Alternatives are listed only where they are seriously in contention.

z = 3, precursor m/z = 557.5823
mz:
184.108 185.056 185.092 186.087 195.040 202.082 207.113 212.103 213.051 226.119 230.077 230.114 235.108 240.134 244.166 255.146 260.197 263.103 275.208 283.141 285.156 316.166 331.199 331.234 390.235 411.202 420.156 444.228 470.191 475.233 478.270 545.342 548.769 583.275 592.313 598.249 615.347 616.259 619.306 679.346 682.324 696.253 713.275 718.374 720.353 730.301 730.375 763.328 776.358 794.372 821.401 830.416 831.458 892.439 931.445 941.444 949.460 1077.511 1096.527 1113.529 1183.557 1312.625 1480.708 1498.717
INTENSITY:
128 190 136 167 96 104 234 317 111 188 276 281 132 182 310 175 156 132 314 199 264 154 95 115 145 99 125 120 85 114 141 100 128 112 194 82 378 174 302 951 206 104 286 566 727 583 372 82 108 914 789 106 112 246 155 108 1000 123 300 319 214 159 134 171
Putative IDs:
#1 DNEKENFDSNM(ox)AIK (prob. 0.99)
Mods: oxidation on M11 | Elemental formula: C68H107N19O28S | Error: -0.2 ppm | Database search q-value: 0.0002 | Protein: Nucleoporin NUP159 (NUP159, P40477) | Location: 1021-1034 | Stretches of unproven order: D1-N2, K4-E5, I13-K14
Assignments: 202.082: a2 | 213.051: b2-NH3 | 230.077: b2 | 235.108: b4-H2O 2+ | 260.197: y2 | 331.234: y3 | 420.156: int(SNM(ox)A) | 470.191: b4-NH3 | 478.270: y4 | 592.313: y5 | 598.249: b5-H2O | 615.347: y6-CH4SO | 616.259: b5 | 679.346: y6 | 713.275: b6-NH3 | 730.301: b6 | 730.375: y7-CH4SO | 776.358: y7-H2O | 794.372: y7 | 941.444: y8 | 1312.625: y11

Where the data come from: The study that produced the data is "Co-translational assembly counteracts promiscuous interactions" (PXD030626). Taxonomy: Saccharomyces cerevisiae. Recorded for this sample: material: affinity pull-down eluate. The proteins were cleaved with trypsin. For these measurements the instrument was Orbitrap Fusion Lumos. Fragments with a clear isotope pattern were recalculated as singly charged ions.